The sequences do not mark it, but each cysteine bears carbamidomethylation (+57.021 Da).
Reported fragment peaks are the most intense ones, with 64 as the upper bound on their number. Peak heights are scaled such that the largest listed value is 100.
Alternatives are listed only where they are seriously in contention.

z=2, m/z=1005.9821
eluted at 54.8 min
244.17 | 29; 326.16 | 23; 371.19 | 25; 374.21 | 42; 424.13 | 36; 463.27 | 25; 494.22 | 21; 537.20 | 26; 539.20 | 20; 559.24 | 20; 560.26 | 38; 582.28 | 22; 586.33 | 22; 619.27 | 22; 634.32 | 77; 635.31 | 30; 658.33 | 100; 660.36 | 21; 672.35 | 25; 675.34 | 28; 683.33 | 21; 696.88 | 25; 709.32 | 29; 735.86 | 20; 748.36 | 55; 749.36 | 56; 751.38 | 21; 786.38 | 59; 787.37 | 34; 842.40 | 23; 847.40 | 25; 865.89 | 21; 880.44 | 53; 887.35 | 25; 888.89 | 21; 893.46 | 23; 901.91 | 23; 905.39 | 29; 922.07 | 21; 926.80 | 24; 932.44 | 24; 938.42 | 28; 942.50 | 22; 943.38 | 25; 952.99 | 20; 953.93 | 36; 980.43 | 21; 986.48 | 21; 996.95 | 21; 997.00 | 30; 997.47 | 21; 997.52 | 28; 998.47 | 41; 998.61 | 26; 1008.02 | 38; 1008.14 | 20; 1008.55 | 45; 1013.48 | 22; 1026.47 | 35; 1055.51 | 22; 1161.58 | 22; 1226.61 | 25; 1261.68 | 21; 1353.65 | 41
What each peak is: no ion series assigned
Sequence: no peptide assigned

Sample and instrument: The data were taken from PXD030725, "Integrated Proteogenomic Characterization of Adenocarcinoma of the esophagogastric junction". Source organism: Homo sapiens. Proteomic and phosphoproteomic profiling of esophagogastric junction adenocarcinoma tumors and paired normal adjacent tissues from patients. The design supports tumor versus normal adjacent tissue comparisons and comparison of proteomic subtypes among tumors. Experimental condition: material: esophagogastric junction tissue. For digestion, trypsin was used. The mass spectrometer was autoflex.